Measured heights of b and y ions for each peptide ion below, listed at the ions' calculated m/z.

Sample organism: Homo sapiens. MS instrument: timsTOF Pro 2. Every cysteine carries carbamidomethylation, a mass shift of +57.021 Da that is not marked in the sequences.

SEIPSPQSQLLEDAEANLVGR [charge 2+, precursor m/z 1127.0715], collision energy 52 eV
330.166 | 68% [b3]
331.209 | 100% [y3]
444.293 | 79% [y4]
558.336 | 40% [y5]
629.373 | 61% [y6]
739.362 | 61% [b7]
829.453 | 40% [y8]
944.480 | 70% [y9]
954.453 | 54% [b9]
1067.537 | 40% [b10]
1073.522 | 62% [y10]
1180.621 | 66% [b11]
1299.690 | 63% [y12]

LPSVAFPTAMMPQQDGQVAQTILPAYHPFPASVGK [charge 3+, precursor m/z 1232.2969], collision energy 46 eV
468.282 | 41% [b5]
558.325 | 100% [y6]
615.350 | 92% [b6]
802.446 | 44% [y8]
813.451 | 71% [b8]
1015.528 | 49% [b10]
1102.568 | 7% [y10]
1243.621 | 80% [b12]
1270.658 | 35% [y12]
1340.681 | 81% [y25^2]

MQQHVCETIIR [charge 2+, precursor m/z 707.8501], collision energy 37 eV
260.106 | 68% [b2]
388.165 | 34% [b3]
502.335 | 14% [y4]
525.224 | 100% [b4]
624.292 | 60% [b5]
631.377 | 51% [y5]
791.408 | 59% [y6]
890.476 | 63% [y7]
1014.413 | 38% [b8]
1027.535 | 44% [y8]
1127.497 | 35% [b9]
1283.652 | 61% [y10]

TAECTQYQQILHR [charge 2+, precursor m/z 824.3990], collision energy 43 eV
302.135 | 92% [b3]
312.178 | 54% [y2]
425.262 | 60% [y3]
538.346 | 85% [y4]
563.213 | 69% [b5]
666.405 | 100% [y5]
794.463 | 41% [y6]
854.335 | 84% [b7]
957.526 | 46% [y7]
982.393 | 66% [b8]
1085.585 | 83% [y8]
1110.452 | 36% [b9]
1186.633 | 52% [y9]
1223.536 | 52% [b10]
1336.620 | 59% [b11]
1346.663 | 21% [y10]

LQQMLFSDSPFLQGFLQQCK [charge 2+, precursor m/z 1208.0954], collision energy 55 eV
435.202 | 67% [y3]
501.249 | 53% [b4]
614.333 | 100% [b5]
676.345 | 64% [y5]
761.401 | 80% [b6]
848.433 | 43% [b7]
880.435 | 63% [y7]
963.460 | 48% [b8]
1008.493 | 48% [y8]
1050.492 | 58% [b9]
1121.577 | 26% [y9]

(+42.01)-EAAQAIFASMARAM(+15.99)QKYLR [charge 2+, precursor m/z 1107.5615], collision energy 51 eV
442.193 | 21% [b4]
513.230 | 100% [b5]
854.455 | 56% [y6]
925.492 | 64% [y7]
1062.492 | 64% [b10]
1289.631 | 78% [b12]
1360.668 | 16% [b13]
1635.762 | 86% [b15]

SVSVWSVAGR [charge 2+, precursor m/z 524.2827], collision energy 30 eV
187.108 | 60% [b2]
402.246 | 83% [y4]
489.278 | 56% [y5]
646.320 | 100% [b6]
675.357 | 66% [y6]
774.426 | 75% [y7]
861.458 | 44% [y8]

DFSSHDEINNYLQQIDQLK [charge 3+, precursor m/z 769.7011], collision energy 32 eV
260.197 | 10% [y2]
388.255 | 32% [y3]
436.745 | 50% [y7^2]
503.282 | 42% [y4]
523.215 | 72% [b9^2]
580.236 | 47% [b10^2]
616.366 | 25% [y5]
631.841 | 42% [y10^2]
661.768 | 100% [b11^2]
744.425 | 50% [y6]
818.295 | 19% [b7]
846.368 | 42% [b14^2]
872.484 | 42% [y7]
931.379 | 38% [b8]
985.568 | 47% [y8]
1045.422 | 47% [b9]
1148.631 | 8% [y9]
1159.465 | 37% [b10]
1262.674 | 14% [y10]
1435.612 | 33% [b12]

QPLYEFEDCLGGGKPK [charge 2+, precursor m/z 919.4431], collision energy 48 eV
244.166 | 95% [y2]
429.282 | 79% [y4]
486.303 | 100% [y5]
502.266 | 46% [b4]
543.325 | 81% [y6]
778.377 | 77% [b6]
907.420 | 37% [b7]
931.467 | 15% [y9]
1022.447 | 46% [b8]
1060.509 | 62% [y10]
1207.578 | 80% [y11]

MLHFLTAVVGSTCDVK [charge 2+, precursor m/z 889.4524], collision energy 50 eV
361.208 | 18% [y3]
382.191 | 100% [b3]
521.239 | 18% [y4]
529.259 | 17% [b4]
622.286 | 17% [y5]
642.343 | 43% [b5]
709.319 | 9% [y6]
743.391 | 21% [b6]
766.340 | 32% [y7]
814.428 | 15% [b7]
865.408 | 22% [y8]
913.496 | 26% [b8]
964.477 | 37% [y9]
1012.565 | 21% [b9]
1035.514 | 8% [y10]
1069.586 | 18% [b10]
1136.562 | 17% [y11]
1249.646 | 6% [y12]
1396.714 | 11% [y13]

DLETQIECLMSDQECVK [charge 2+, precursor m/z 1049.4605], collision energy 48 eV
358.161 | 32% [b3]
406.212 | 67% [y3]
459.209 | 100% [b4]
535.254 | 36% [y4]
587.267 | 59% [b5]
663.313 | 37% [y5]
700.351 | 58% [b6]
829.394 | 28% [b7]
865.372 | 33% [y7]
989.424 | 33% [b8]
996.412 | 25% [y8]
1109.497 | 22% [y9]
1233.549 | 35% [b10]
1269.527 | 27% [y10]
1398.570 | 25% [y11]
1511.654 | 34% [y12]